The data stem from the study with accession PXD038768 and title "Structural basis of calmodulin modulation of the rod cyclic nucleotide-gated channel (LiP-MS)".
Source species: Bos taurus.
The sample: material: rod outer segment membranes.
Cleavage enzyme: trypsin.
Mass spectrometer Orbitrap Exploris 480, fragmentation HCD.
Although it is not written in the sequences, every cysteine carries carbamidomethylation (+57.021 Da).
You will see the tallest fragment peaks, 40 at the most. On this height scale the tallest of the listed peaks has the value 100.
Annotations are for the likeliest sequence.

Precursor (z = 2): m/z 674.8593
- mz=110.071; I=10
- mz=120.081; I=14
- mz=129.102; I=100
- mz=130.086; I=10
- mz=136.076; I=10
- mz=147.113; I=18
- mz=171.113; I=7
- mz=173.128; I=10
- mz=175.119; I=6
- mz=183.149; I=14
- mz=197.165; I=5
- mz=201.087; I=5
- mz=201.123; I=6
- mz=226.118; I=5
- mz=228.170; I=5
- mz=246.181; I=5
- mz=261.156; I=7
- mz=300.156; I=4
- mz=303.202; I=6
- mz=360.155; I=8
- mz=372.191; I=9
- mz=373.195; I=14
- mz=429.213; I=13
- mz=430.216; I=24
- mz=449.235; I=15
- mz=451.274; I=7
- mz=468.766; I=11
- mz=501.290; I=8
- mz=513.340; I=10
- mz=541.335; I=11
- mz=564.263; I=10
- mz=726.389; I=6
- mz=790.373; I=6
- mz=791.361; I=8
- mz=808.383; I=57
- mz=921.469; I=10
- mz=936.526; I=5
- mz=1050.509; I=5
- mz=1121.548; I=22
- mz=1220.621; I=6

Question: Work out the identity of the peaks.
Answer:
m/z 129.102: y1-18
m/z 808.383: y7
m/z 1121.548: y10
m/z 147.113: y1
m/z 449.235: y4
m/z 120.081: imm. F
m/z 541.335: b5
m/z 513.340: a5
m/z 921.469: y8
m/z 130.086: y1-17
m/z 564.263: y5
m/z 360.155: internal-PFN(+0.98)
m/z 791.361: y7-17
m/z 261.156: y2
m/z 1220.621: y11
m/z 790.373: y7-18
m/z 228.170: b2
m/z 1050.509: y9
m/z 300.156: internal-VAE

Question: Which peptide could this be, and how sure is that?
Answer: KVAEIPFN(+0.98)STNK - 98%

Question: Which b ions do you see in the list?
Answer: b2 and b5.

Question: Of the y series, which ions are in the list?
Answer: y1, y2, y4, y5, y7, y8, y9, y10 and y11.